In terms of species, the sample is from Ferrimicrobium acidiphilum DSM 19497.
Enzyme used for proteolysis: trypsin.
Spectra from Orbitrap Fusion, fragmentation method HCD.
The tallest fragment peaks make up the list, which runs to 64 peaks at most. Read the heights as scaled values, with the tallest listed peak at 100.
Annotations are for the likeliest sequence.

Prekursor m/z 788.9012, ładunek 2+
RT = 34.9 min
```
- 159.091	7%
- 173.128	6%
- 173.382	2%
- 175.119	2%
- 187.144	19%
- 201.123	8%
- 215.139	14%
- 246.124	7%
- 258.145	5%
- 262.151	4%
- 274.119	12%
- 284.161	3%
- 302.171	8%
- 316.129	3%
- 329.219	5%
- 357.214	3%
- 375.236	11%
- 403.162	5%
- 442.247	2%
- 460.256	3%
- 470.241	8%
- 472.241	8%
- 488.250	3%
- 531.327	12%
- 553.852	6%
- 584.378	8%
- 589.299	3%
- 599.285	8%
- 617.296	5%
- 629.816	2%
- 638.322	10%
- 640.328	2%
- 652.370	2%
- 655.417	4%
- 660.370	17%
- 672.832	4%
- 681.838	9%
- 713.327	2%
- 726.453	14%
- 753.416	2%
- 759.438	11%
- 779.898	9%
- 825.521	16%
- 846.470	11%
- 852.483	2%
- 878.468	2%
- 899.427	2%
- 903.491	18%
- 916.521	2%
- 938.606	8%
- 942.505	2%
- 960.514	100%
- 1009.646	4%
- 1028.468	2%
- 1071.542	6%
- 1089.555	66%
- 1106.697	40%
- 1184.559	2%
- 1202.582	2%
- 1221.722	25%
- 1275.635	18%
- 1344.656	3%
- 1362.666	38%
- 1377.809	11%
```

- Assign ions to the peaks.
  imm W (159.091), y1 (175.119), a2 (187.144), b2 (215.139), int(SW-CO) (246.124), y2 (262.151), int(SW) (274.119), b3-H2O (284.161), b3 (302.171), int(WE) (316.129), y3 (375.236), int(SWE) (403.162), a4 (460.256), b4-H2O (470.241), b4 (488.250), y5 (531.327), a5 (589.299), b5-H2O (599.285), b5 (617.296), y12 2+ (638.322), y6 (660.370), y13-H2O 2+ (672.832), y13 2+ (681.838), b7-H2O (713.327), y7 (759.438), p-H2O 2+ (779.898), y8 (846.470), b9-H2O (899.427), y9 (903.491), y10-H2O (942.505), y10 (960.514), b10-H2O (1028.468), y11-H2O (1071.542), y11 (1089.555), b12-H2O (1184.559), b12 (1202.582), y12 (1275.635), y13-H2O (1344.656), y13 (1362.666)

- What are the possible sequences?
  TLSWEGGSVEGVLSR (firm)
Apparently also in the isolation window: TVGVDPALVAAPQVIK [z=2] - b2 (201.123), b3 (258.145), b4 (357.214), b5 (472.241), y5 (584.378), b7 (640.328), y6 (655.417), y7 (726.453), b8 (753.416), y8 (825.521), b9 (852.483), y9 (938.606), y10 (1009.646), y11 (1106.697), y12 (1221.722), y14 (1377.809)